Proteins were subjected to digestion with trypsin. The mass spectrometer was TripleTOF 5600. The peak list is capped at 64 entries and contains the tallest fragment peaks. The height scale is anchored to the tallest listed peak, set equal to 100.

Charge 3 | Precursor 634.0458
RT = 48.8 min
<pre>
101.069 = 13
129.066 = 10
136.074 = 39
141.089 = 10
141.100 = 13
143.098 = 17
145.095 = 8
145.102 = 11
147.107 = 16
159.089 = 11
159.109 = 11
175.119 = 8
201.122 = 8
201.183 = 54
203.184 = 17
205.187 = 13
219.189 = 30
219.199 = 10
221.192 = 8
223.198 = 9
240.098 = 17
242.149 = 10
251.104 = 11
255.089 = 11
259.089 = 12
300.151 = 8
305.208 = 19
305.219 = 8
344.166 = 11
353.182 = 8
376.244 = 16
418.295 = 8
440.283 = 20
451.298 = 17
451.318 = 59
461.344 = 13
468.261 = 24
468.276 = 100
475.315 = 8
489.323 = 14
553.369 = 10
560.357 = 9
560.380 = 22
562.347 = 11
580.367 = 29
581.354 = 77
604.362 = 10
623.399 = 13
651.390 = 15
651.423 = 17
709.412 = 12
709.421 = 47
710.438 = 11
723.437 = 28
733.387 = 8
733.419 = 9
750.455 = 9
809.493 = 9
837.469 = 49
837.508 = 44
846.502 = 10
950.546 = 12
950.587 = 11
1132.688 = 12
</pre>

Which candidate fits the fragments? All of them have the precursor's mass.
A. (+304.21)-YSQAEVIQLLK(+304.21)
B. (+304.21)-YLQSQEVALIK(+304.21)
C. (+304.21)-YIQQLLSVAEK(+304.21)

C, sequence (+304.21)-YIQQLLSVAEK(+304.21). Count of matched b and y ions: 2 for A, 4 for B and 11 for C.

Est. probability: 99%
Annotation: 101.069 (imm. Q) | 136.074 (imm. Y) | 201.122 (internal-LS) | 242.149 (internal-IQ) | 440.283 (a1) | 451.318 (y1) | 468.276 (b1) | 553.369 (a2) | 562.347 (y2-H2O) | 580.367 (y2) | 581.354 (b2) | 651.390 (y3) | 709.421 (b3) | 750.455 (y4) | 837.469 (b4) | 837.508 (y5) | 950.546 (b5) | 950.587 (y6) | 1132.688 (b7-H2O)